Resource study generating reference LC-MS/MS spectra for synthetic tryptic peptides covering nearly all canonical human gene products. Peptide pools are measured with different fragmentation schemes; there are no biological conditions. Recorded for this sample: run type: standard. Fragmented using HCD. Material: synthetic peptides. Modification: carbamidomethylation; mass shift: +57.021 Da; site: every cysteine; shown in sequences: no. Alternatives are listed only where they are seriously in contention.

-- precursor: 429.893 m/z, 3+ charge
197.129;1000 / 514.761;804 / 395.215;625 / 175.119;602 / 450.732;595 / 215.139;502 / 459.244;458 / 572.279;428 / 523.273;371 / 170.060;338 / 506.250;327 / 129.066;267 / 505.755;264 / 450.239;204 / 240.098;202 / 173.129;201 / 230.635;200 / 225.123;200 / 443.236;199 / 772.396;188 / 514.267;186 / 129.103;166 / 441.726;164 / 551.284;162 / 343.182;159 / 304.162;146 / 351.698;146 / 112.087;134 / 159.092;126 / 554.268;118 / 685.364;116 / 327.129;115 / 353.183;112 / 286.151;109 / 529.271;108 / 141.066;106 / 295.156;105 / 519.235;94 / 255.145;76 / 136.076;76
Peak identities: 514.76 is y8-17^2, 395.22 is y6^2, 175.12 is y1, 450.73 is y7-17^2, 215.14 is a2, 459.24 is y7^2, 572.28 is y4-17, 523.27 is y8^2, 450.24 is y7-18^2, 230.64 is y3^2, 225.12 is b2-18, 443.24 is y3-17, 772.40 is y6-17, 514.27 is y8-18^2, 343.18 is y5-17^2, 304.16 is y2, 351.70 is y5^2, 112.09 is R-17 immonium, 685.36 is y5-17, 353.18 is b3-18, 286.15 is y2-18, 295.16 is y4^2
Peptide call: ELQQSLERER [99%]
Modifications: none
Residues whose order the peaks leave open: E1-L2